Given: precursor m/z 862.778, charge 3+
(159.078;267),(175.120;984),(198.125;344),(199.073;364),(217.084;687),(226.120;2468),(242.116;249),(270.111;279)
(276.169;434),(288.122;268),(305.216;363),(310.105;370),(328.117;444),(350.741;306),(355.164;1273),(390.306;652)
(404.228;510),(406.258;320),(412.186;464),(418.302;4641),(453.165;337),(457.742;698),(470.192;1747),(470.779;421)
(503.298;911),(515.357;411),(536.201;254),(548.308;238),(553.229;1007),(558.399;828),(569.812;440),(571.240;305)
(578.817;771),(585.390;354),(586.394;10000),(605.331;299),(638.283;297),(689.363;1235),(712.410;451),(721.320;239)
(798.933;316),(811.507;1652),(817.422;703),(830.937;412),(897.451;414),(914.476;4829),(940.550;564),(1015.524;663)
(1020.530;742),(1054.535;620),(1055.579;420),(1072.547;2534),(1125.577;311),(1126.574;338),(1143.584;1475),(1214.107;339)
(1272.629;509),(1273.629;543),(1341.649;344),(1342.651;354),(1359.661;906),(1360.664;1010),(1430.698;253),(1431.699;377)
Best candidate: [+304.2071]-LPAPQEDTASEAGTPQGEVQTR
Chance of being right: 0.99
Monoisotopic mass: 2585.2894 Da; Share of listed intensity explained: 86%; Source protein: RNA-binding protein Raly (Raly, Q64012); Precursor neutral mass: 2585.312 Da
Identified fragments:
* 175.120 = y(1)
* 276.169 = y(2)
* 404.228 = y(3)
* 503.298 = y(4)
* 689.363 = y(6)
* 817.422 = y(7)
* 914.476 = y(8)
* 457.742 = y(8)(2+)
* 1015.524 = y(9)
* 1072.547 = y(10)
* 1143.584 = y(11)
* 1272.629 = y(12)
* 1359.661 = y(13)
* 1430.698 = y(14)
* 418.302 = b(1)
* 515.357 = b(2)
* 586.394 = b(3)
* 811.507 = b(5)
* 940.550 = b(6)
* 1055.579 = b(7)
* 897.451 = y(8)-17
* 1054.535 = y(10)-18
* 1125.577 = y(11)-18
* 1341.649 = y(13)-18
* 390.306 = a(1)
* 558.399 = a(3)
* 159.078 = int AS
* 198.125 = int PQ-28
* 199.073 = int DT-18
* 217.084 = int DT
* 226.120 = int PQ
* 270.111 = int DTA-18
* 288.122 = int DTA
* 355.164 = int PQE
* 412.186 = int PQGE
* 470.192 = int PQED
* 571.240 = int PQEDT
* 638.283 = int PAPQED
* 305.216 = cleaved tag
* 1126.574 = y(11)-18 iso1
* 1273.629 = y(12) iso1
* 1342.651 = y(13)-18 iso1
* 1360.664 = y(13) iso1
* 1431.699 = y(14) iso1

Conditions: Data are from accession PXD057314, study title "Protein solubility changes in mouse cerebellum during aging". The sample was prepared from Mus musculus. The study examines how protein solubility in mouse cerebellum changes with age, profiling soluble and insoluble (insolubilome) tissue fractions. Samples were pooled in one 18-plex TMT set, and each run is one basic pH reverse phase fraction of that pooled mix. Sample conditions: run type: fraction series; material: cerebellum; fraction: 42. The digestion used trypsin. Fragmentation by HCD; spectra measured on Orbitrap Exploris 480.